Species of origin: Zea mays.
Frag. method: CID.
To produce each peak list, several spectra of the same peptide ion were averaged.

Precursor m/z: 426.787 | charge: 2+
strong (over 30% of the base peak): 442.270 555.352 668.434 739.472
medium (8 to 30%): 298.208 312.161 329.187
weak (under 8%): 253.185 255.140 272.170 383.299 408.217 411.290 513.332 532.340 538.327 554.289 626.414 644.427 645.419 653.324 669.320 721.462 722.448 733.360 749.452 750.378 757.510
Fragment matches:
mz,ion
272.17,y2+ +PR
329.19,y3+ +G
442.27,y4+ +L
555.35,y5+ +L
668.43,y6+ +L
739.47,y7+ +A
298.21,b3+ +LAL
411.29,b4+ +L
255.14,y2-NH3+
312.16,y3-NH3+
538.33,y5-NH3+
722.45,y7-NH3+
383.30,a4+
Leading candidate: LALLLGPR - 0.99
Molecular formula: C40H73N11O9 | Calculated monoisotopic mass: 851.5593 Da | Bond coverage: 6 of 7 | Stretches of unproven order: P7-R8